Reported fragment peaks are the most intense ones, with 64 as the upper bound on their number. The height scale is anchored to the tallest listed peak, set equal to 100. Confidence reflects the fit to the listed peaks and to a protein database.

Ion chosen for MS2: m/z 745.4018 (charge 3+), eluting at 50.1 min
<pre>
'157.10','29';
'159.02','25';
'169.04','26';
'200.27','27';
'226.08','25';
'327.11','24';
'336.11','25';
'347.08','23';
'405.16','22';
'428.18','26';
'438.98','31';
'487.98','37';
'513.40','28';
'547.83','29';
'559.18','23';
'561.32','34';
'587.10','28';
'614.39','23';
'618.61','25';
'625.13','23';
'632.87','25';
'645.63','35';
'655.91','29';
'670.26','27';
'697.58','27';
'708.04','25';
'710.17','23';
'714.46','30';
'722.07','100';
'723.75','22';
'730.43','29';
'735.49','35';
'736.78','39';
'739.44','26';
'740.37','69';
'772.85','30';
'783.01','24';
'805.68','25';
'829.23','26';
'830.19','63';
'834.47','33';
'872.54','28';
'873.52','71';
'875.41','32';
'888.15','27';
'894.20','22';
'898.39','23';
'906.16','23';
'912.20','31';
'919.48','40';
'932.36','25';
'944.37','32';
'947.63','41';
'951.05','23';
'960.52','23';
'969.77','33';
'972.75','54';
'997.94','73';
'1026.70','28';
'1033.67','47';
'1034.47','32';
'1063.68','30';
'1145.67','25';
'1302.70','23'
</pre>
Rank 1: APAGTTDGYLDTVVGVEKIVTK, probability 99%
PTMs: none
Calculated monoisotopic mass: 2233.1842 Da
Share of listed intensity explained: 34%
Backbone bonds with an ion: 14 of 21
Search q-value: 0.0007
From protein: Tail sheath protein (Ccel_1501, B8I227)
Measured neutral mass: 2233.184 Da
Explained peaks:
b2: 169.04
y3: 347.08
y11^2+: 587.10
b7: 614.39
b15^2+: 710.17
y21^3+: 722.07
b9: 834.47
y8: 873.52
b18^2+: 888.15
y17^2+: 919.48
b19^2+: 944.37
b10: 947.63
y18^2+: 969.77
y9: 972.75
y19^2+: 997.94
y20^2+: 1033.67
b12-H2O: 1145.67

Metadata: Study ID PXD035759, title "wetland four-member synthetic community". Proteins were cut into peptides with trypsin. Instrument and fragmentation method: LTQ Orbitrap Elite, HCD. Low-resolution MS/MS; allow 0.5 m/z on fragment masses.